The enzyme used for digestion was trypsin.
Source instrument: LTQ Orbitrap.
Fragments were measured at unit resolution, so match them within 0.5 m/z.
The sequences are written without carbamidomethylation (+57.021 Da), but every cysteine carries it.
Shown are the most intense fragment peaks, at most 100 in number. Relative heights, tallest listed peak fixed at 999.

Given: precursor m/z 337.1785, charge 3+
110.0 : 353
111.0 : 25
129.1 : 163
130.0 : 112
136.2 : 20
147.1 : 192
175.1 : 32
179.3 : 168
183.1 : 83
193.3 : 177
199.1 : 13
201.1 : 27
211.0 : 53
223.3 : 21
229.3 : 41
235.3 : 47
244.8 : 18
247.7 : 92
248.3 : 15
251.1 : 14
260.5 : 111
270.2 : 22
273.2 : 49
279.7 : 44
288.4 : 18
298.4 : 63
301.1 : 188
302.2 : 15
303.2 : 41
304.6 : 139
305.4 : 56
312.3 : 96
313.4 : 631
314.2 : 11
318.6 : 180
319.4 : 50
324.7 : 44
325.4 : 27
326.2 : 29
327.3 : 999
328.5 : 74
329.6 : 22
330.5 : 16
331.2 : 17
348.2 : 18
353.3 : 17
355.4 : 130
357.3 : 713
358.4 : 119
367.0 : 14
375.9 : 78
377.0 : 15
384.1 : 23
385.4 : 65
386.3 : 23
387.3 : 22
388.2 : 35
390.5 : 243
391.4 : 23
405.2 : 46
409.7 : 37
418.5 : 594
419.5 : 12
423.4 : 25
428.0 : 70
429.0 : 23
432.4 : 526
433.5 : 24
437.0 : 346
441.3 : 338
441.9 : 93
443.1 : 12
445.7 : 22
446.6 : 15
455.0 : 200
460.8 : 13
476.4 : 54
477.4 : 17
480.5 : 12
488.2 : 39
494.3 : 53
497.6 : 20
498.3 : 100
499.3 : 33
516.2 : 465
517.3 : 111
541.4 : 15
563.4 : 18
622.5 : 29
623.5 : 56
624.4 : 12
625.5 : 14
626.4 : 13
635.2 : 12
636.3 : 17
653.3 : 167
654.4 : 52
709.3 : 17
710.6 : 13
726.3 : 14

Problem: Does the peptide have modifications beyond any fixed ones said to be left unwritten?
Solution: Negative.

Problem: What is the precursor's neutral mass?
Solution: M = (m/z − 1.00728) × 3 = 1008.514 Da.

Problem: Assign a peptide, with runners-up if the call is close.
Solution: HYSQHPIK (99%)

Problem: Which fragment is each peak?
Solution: immonium H (110.0), y1-H2O (129.1), y1 (147.1), y3++ (179.3), y4++ (247.7), a2 (273.2), b2 (301.1), b5++ (327.3), y6++ (355.4), y3 (357.3), y3 13C (358.4), b3 (388.2), b7++ (432.4), y7++ (437.0), y4 (494.3), b4 (516.2), b4 13C (517.3), y5 (622.5), b5 (653.3), b5 13C (654.4)

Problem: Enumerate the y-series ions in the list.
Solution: y1, y3, y4, y5, y6 and y7.

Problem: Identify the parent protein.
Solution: Os07g0523700 protein (Os07g0523700, C7J514), residues 26 to 33; the same sequence is also encoded elsewhere (other genes: 7).